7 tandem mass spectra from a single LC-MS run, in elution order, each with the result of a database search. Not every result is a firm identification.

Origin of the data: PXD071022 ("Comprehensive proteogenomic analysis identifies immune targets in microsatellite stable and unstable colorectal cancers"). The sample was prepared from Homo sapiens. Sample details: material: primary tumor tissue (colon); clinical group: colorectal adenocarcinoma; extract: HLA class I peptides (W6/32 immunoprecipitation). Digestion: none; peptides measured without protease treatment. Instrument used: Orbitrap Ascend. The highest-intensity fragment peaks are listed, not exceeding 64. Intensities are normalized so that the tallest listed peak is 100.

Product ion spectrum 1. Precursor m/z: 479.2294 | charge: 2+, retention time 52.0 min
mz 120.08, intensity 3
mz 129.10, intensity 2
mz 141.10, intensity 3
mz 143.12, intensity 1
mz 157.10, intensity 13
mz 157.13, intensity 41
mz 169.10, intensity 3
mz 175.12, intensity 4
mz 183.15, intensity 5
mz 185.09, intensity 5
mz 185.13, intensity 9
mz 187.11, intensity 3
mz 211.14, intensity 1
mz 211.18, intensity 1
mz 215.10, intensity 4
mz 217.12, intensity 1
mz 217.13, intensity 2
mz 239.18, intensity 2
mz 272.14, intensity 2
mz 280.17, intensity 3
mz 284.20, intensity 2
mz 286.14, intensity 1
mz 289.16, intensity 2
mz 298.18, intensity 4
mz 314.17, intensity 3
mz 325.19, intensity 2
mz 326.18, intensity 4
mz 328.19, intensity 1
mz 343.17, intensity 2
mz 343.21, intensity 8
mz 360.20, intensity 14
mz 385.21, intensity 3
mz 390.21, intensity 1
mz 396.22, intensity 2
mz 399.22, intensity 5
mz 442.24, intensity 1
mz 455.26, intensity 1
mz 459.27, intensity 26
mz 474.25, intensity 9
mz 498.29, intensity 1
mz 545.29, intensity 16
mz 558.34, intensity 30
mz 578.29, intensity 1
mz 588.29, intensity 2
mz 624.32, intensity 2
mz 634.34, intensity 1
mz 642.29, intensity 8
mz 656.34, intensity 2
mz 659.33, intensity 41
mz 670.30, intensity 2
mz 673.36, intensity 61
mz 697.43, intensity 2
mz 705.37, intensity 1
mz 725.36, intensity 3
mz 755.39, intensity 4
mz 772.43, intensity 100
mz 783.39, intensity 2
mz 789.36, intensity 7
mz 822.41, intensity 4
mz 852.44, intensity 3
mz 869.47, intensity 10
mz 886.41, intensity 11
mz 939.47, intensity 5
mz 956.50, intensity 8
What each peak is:
| m/z | ion |
|---|---|
| 642.29 | y6 |
| 789.36 | y7 +F |
| 886.41 | y8 +P |
| 169.10 | b2 +AP |
| 705.37 | b7 |
| 578.29 | y6-CH4SO |
| 725.36 | y7-CH4SO |
| 822.41 | y8-CH4SO |
| 141.10 | a2 |
| 120.08 | Imm-F |
Top hit: APFGGFKM[Oxidation]S (confidence 0.90)
Elemental formula: C44H64N10O12S; Calculated monoisotopic mass: 956.4426 Da; Bond coverage: 4 of 8
Probably co-isolated: AIVDVVANR (2+), giving y1 175.12, b2 185.13, b3 284.20, y2 289.16, y3 360.20, b4 399.22, y4 459.27, b5 498.29, y5 558.34, y6 673.36, y7 772.43

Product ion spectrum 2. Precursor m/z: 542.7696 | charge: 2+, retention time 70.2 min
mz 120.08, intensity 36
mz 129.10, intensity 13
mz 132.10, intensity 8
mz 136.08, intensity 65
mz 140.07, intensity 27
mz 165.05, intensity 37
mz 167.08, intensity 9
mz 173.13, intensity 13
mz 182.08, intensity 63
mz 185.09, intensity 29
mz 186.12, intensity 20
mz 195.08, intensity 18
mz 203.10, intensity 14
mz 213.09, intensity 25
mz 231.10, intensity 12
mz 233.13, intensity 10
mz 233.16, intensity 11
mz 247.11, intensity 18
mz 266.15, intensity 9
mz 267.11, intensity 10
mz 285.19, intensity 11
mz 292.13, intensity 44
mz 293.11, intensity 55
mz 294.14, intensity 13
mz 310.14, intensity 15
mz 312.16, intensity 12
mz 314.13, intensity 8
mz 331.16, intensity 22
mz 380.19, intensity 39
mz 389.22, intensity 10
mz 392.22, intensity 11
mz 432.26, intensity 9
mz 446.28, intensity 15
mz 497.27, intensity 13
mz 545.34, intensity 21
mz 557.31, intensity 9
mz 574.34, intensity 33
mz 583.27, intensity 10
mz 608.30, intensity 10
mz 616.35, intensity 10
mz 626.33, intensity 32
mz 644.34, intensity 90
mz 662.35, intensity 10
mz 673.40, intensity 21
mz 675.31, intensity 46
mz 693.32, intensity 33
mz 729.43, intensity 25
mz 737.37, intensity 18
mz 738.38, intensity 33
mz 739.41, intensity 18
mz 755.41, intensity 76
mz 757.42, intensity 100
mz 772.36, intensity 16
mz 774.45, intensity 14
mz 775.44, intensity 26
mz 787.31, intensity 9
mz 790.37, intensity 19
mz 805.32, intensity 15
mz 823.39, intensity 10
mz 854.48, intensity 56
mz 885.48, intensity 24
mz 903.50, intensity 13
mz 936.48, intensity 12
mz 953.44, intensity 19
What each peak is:
| m/z | ion |
|---|---|
| 132.10 | y1 +L |
| 392.22 | y3 +PY |
| 267.11 | b2 +EH |
| 380.19 | b3 +I |
| 693.32 | b6 +PES |
| 790.37 | b7 +P |
| 953.44 | b8 +Y |
| 675.31 | b6-H2O |
| 772.36 | b7-H2O |
| 136.08 | Imm-Y |
Top hit: EHIPESPYL (confidence 0.99)
Elemental formula: C50H73N11O16; Calculated monoisotopic mass: 1083.5237 Da; Bond coverage: 5 of 8
Probably co-isolated: ETVGKFIQY (2+), giving y1 182.08, b2 231.10, y2 310.14, b6 662.35, y6 755.41, b7 775.44, y7 854.48, b8 903.50

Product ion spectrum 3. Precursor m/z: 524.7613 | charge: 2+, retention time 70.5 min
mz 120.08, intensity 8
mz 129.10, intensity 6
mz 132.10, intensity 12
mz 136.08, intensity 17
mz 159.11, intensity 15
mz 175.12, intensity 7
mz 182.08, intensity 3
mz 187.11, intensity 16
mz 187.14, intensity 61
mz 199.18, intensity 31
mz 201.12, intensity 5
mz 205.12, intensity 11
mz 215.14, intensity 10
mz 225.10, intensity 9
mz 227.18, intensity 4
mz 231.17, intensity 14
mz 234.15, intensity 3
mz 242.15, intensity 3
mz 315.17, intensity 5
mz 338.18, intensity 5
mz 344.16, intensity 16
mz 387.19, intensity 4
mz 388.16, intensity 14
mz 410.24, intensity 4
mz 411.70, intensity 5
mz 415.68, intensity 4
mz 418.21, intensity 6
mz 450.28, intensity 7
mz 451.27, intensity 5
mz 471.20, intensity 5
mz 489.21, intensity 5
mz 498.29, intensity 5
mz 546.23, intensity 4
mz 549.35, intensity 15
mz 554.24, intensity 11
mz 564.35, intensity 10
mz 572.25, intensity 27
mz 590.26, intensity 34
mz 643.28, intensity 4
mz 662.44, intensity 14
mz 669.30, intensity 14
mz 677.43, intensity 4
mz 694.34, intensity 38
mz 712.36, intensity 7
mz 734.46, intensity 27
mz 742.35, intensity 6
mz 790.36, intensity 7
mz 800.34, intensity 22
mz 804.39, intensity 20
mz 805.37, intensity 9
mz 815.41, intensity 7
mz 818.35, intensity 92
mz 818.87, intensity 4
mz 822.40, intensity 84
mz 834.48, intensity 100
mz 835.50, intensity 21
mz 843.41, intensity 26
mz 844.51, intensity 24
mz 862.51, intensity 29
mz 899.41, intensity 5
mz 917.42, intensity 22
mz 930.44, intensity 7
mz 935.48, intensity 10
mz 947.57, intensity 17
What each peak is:
| m/z | ion |
|---|---|
| 132.10 | y1 +L |
| 231.17 | y2 +V |
| 225.10 | b2 +SH |
| 388.16 | b3 +Y |
| 489.21 | b4 +T |
| 590.26 | b5 +T |
| 344.16 | b6^2 +P |
| 818.35 | b7 +M |
| 917.42 | b8 +V |
| 471.20 | b4-H2O |
| 572.25 | b5-H2O |
| 669.30 | b6-H2O |
| 800.34 | b7-H2O |
| 899.41 | b8-H2O |
| 790.36 | a7 |
| 136.08 | Imm-Y |
Top hit: SHYTTPMVL (confidence 0.99)
Elemental formula: C47H73N11O14S; Calculated monoisotopic mass: 1047.5059 Da; Bond coverage: 7 of 8

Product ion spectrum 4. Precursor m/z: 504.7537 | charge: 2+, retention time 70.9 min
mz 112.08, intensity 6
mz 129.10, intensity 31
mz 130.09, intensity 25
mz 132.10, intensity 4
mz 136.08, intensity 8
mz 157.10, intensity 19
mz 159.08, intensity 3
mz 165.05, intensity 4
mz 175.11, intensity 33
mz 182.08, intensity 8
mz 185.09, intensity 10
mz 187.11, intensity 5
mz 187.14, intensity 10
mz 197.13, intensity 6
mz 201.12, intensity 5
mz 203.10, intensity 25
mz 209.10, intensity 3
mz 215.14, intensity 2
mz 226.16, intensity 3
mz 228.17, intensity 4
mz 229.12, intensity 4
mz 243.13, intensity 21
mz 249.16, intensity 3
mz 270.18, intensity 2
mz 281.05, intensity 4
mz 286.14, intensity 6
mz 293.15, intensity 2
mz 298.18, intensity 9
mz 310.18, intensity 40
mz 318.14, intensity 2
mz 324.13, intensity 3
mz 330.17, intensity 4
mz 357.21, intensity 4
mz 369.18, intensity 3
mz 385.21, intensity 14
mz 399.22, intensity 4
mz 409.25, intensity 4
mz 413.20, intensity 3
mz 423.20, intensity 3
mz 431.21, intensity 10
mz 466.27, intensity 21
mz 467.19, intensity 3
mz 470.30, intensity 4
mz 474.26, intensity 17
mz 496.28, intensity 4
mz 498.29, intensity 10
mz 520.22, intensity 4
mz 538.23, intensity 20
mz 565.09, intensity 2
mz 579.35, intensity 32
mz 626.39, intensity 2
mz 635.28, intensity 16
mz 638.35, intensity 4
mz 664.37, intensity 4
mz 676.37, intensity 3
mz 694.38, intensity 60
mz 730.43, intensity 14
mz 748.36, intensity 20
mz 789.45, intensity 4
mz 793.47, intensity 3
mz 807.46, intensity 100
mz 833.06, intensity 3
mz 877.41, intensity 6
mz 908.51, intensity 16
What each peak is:
| m/z | ion |
|---|---|
| 132.10 | y1 +L |
| 209.10 | b2 +AH |
| 324.13 | b3 +D |
| 423.20 | b4 +V |
| 538.23 | b5 +D |
| 635.28 | b6 +P |
| 318.14 | b6^2 |
| 748.36 | b7 +I |
| 877.41 | b8 +E |
| 243.13 | y2-H2O |
| 520.22 | b5-H2O |
Top hit: AHDVDPIEL (confidence 0.90)
Elemental formula: C44H69N11O16; Calculated monoisotopic mass: 1007.4924 Da; Bond coverage: 7 of 8
Probably co-isolated: TTIDIGVKY (2+), giving y1 182.08, b2 203.10, y2 310.18, y3 409.25, b4 431.21, y4 466.27, y5 579.35, y6 694.38, y7 807.46, y8 908.51

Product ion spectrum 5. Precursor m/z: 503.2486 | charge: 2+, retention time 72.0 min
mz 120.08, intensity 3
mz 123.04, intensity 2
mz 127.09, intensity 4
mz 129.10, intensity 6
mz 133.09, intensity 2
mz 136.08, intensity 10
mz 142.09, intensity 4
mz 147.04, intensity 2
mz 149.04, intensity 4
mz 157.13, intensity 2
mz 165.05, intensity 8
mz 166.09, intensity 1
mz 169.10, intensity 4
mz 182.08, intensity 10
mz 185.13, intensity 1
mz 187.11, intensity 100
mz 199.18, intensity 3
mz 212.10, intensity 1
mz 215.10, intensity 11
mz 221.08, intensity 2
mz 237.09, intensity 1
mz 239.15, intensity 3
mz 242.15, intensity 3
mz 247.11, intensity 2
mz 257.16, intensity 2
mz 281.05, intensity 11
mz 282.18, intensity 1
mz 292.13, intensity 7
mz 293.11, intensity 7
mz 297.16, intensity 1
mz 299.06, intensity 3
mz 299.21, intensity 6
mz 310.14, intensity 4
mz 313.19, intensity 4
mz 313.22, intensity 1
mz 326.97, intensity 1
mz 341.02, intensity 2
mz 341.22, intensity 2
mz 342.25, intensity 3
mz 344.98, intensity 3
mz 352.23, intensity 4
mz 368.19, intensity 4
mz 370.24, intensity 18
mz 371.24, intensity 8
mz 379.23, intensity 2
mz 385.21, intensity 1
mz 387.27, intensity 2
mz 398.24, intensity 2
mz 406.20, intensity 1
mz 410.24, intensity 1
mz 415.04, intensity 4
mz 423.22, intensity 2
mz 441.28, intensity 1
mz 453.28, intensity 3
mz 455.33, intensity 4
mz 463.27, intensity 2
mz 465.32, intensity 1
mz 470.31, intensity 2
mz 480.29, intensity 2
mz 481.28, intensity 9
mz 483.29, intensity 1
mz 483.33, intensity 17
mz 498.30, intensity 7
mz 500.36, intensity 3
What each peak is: -
Top hit: unidentified

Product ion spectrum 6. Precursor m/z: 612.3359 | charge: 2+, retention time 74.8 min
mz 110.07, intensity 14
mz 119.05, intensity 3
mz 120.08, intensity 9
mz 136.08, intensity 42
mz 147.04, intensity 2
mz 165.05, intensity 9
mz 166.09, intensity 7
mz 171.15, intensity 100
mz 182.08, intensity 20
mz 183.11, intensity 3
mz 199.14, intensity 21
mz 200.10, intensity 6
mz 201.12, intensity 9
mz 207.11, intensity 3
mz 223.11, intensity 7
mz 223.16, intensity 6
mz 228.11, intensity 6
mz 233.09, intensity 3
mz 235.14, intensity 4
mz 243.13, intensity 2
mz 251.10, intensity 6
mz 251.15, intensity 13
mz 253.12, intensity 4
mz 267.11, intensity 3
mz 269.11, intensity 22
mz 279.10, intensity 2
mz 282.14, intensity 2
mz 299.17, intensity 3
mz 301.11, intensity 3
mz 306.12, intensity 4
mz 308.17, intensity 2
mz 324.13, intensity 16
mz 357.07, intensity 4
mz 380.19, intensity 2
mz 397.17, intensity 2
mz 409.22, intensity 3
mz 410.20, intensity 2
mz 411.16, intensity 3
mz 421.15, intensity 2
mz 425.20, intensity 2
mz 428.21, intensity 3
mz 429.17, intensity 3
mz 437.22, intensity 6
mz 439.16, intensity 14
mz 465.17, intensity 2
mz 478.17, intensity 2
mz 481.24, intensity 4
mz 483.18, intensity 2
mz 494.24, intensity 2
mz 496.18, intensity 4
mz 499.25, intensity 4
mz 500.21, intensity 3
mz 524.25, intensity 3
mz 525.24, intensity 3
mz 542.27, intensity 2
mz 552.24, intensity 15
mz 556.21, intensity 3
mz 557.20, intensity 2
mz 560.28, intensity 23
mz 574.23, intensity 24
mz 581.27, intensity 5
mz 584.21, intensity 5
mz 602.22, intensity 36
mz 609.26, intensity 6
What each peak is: -
Top hit: no reliable match

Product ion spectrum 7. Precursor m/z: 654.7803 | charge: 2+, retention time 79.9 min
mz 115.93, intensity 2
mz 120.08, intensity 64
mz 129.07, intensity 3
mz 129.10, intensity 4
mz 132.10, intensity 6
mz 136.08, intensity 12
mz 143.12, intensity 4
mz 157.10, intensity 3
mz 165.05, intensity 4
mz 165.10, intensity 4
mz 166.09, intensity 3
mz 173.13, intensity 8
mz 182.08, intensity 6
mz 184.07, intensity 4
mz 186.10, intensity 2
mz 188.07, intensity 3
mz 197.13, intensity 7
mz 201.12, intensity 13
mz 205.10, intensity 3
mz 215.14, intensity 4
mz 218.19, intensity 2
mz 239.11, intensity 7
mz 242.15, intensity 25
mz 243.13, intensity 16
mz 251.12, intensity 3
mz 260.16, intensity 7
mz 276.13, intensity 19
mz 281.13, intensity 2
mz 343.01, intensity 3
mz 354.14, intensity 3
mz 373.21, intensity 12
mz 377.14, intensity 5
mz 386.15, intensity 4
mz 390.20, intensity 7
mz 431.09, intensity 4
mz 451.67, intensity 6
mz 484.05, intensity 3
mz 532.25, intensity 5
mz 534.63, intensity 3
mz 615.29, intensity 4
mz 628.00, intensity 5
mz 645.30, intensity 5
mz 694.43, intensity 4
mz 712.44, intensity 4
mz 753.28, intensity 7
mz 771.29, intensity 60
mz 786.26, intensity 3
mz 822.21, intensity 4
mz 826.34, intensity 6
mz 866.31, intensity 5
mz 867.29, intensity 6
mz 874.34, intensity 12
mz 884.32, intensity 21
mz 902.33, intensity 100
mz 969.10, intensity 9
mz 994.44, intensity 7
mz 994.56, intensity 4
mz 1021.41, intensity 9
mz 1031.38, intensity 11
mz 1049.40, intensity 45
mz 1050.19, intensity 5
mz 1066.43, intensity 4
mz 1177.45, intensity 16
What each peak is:
| m/z | ion |
|---|---|
| 132.10 | y1 +I |
| 260.16 | y2 +Q |
| 239.11 | b2 +TH |
| 354.14 | b3 +D |
| 771.29 | b7 |
| 386.15 | b7^2 |
| 902.33 | b8 +M |
| 451.67 | b8^2 |
| 1049.40 | b9 +F |
| 1177.45 | b10 +Q |
| 242.15 | y2-H2O |
| 243.13 | y2-NH3 |
| 390.20 | y3-NH3 |
| 753.28 | b7-H2O |
| 377.14 | b7-H2O^2 |
| 884.32 | b8-H2O |
| 1031.38 | b9-H2O |
| 874.34 | a8 |
| 1021.41 | a9 |
| 276.13 | int FQ |
| 120.08 | Imm-F |
Top hit: THDSNTDMFQI (confidence 0.99)
Elemental formula: C54H81N15O21S; Calculated monoisotopic mass: 1307.5452 Da; Bond coverage: 6 of 10